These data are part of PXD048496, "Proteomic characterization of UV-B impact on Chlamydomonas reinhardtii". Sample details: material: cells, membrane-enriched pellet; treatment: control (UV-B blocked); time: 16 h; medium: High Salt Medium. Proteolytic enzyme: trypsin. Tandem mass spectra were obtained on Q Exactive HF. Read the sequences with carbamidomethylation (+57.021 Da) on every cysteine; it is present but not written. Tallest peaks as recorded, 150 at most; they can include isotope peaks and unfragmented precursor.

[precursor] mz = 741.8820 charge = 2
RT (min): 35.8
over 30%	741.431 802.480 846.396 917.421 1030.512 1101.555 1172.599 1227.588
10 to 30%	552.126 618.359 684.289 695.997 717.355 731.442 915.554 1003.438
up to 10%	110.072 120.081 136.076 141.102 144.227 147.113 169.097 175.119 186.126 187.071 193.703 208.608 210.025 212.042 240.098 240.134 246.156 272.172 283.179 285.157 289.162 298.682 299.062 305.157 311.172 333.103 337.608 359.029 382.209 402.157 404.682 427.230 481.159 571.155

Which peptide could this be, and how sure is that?
AAPAAALAEAEAAEAR (prob. 99%)

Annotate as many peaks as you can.
  141.10 AP-CO internal
  169.10 AP internal
  175.12 y1
  240.13 b3
  246.16 y2
  283.18 a4
  311.17 b4
  382.21 b5
  717.36 y7
  846.40 y8
  1030.51 y10
  1101.56 y11
  1172.60 y12

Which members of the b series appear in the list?
b3, b4 and b5.

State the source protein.
Uncharacterized protein (CHLRE_08g378750v5, A0A2K3DHV6), residues 602 to 617.

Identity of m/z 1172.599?
m/z 1172.599 corresponds to y12, i.e. the last 12 residues (AALAEAEAAEAR), charge 1+.

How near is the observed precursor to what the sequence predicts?
Referenced to the computed m/z of 741.8810, the error is +1.4 ppm.